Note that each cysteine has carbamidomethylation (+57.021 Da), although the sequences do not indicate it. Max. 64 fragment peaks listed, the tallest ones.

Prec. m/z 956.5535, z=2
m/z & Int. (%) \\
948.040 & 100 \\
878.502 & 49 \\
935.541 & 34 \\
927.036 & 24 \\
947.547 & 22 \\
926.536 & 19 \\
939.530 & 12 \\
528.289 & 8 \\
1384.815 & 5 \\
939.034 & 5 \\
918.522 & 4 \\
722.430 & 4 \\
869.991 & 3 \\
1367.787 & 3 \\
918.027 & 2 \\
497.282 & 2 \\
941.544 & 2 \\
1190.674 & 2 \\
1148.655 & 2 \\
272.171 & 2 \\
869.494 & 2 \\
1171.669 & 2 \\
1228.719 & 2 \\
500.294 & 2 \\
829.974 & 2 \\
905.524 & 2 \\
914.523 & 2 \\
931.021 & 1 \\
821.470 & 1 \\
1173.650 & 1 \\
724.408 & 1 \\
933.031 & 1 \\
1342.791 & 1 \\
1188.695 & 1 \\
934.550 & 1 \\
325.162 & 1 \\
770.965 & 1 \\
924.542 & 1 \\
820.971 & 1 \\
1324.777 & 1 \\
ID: SVGQRPVPGVGRPKPQPR
Reliability: confident, 99%
PTMs: none
Chemical formula: C83H142N30O22
Theoretical neutral mass: 1911.0915 Da
Mass error: +0.5 ppm
Share of listed intensity explained: 50%
From protein: Unconventional myosin-If (MYO1F, O00160)
Taxon: Homo sapiens
Observed mass: 1911.092 Da
Order not fixed by the main ion series: S1-Q4, P6-V7, G9-R12, P13-K14, P15-Q16
Peak annotations: 272.171 -> y2, 497.282 -> y4, 500.294 -> a5, 528.289 -> b5, 722.430 -> y6, 724.408 -> b7, 770.965 -> y14 2+, 820.971 -> b16 2+, 821.470 -> b8, 869.494 -> b17 2+, 869.991 -> b17 2+ 13C, 918.522 -> y8-NH3, 947.547 -> precursor-H2O 2+, 948.040 -> precursor-NH3 2+, 1171.669 -> y11-NH3, 1173.650 -> b12-NH3, 1188.695 -> y11, 1190.674 -> b12, 1367.787 -> y13-NH3, 1384.815 -> y13

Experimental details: The origin of the sample is Homo sapiens. Sample conditions: clinical group: histologically normal; time: adult; material: natural killer cells; extract: basic reversed-phase peptide fractionation; method: basic reversed-phase fractionation, LTQ Orbitrap Elite; fraction: 12. The digest was prepared with trypsin. The experiment used HCD for fragmentation.